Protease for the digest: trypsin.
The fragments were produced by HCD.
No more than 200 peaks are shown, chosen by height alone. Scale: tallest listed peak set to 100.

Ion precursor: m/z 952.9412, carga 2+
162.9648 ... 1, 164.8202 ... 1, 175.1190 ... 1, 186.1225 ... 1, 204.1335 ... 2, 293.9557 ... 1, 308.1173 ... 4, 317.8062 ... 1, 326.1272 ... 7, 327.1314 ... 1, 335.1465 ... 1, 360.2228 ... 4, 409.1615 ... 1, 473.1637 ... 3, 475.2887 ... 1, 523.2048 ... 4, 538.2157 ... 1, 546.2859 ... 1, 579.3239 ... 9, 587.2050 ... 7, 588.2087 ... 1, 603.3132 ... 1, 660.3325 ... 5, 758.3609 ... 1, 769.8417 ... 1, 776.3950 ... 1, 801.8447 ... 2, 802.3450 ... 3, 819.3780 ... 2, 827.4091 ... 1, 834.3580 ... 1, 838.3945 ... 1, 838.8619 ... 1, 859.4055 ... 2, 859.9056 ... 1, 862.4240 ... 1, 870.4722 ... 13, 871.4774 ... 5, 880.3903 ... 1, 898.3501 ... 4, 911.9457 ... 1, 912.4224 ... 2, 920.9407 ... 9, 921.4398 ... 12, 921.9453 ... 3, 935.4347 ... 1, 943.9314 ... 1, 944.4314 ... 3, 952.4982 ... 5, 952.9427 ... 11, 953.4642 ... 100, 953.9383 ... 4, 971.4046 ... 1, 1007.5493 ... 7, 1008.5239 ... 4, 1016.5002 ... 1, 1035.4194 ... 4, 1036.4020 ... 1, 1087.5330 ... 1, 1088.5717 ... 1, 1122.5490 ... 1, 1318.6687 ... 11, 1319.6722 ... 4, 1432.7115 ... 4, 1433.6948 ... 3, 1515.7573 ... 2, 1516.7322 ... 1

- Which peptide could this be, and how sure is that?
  {"GMHM(+15.99)NPVDHPLGGGEGVGK": 0.99}

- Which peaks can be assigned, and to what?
  - y10, 870.4722
- parent-CH4SO²⁺+i, 921.4398
- y14, 1318.6687
- parent²⁺, 952.9427
- parent-CH4SO²⁺, 920.9407
- b3, 326.1272
- b5, 587.2050
- y10+i, 871.4774
- y8, 660.3325
- b8, 898.3501
- y4, 360.2228
- y15, 1432.7115
- b9, 1035.4194
- y14+i, 1319.6722
- b3-H2O, 308.1173
- b5-CH4SO, 523.2048
- parent-NH3²⁺, 944.4314
- b4, 473.1637
- parent-CH4SO²⁺+2i, 921.9453
- b16²⁺+i, 802.3450
- b16²⁺, 801.8447
- y16-CH4SO, 1515.7573
- y2, 204.1335
- parent-H2O²⁺, 943.9314
- b8-CH4SO, 834.3580
- y12, 1122.5490
- b5+i, 588.2087
- y7, 603.3132
- b4-CH4SO, 409.1615
- y2-H2O, 186.1225
- y6, 546.2859
- b3+i, 327.1314

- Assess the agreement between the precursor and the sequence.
  The error is +0.5 ppm relative to the theoretical m/z of 952.9407.

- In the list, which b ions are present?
  b3, b4, b5, b8, b9 and b16.

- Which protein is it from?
  Large ribosomal subunit protein uL2 (rplB, Q6MJ17, Bdellovibrio bacteriovorus), residues 222 to 240.